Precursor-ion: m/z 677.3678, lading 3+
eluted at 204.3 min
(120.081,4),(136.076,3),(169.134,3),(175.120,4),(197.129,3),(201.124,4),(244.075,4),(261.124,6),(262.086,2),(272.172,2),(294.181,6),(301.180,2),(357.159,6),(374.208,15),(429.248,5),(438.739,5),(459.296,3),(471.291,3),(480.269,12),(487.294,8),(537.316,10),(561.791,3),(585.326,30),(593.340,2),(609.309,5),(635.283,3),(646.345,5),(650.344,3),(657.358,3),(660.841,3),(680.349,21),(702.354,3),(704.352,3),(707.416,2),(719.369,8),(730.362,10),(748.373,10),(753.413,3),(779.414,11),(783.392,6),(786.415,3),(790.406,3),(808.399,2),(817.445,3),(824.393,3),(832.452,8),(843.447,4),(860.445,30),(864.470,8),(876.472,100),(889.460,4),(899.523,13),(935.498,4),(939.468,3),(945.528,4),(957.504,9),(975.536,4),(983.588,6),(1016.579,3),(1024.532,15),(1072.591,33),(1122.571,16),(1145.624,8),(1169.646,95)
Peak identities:
Y immonium	136.076
int PV-CO	169.134
y1	175.120
int PV	197.129
b2-H2O	244.075
int PY	261.124
b2	262.086
int PPV	294.181
b3-H2O	357.159
int IPY	374.208
y8++	438.739
y4	480.269
int IPYL	487.294
y11++	585.326
y5	609.309
b5	635.283
y6	680.349
b6-H2O	730.362
b6	748.373
y7	779.414
b7-H2O	843.447
y8	876.472
y9	975.536
y10	1072.591
y11	1169.646
Possible identities:
1) C[Carbamidomethyl]TIPYLLPPVPVAEPAHR (prob. 99%)
Precursor error: -0.2 ppm; Cleavages seen: 12 of 17; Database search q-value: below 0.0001; Organism: Toxoplasma gondii; Neutral mass: 2029.082 Da; Stretches of unproven order: C1-T2, I3-Y5, P15-H17

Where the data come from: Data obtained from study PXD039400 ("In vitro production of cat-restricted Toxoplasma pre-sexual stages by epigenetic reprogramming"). The study covers Homo sapiens and Toxoplasma gondii RH. The sample: strain: RH AP2XII-1 mAID / AP2XI-2 mAID; material: infected human foreskin fibroblast cells; genotype: AP2XII-1 and AP2XI-2 conditional double knockdown (auxin-inducible degron); treatment: indole-3-acetic acid (AP2 depletion); time: 48 h; medium: DMEM with 10% fetal bovine serum. Protein cleavage by trypsin. Mass spectrometer: Q Exactive HF.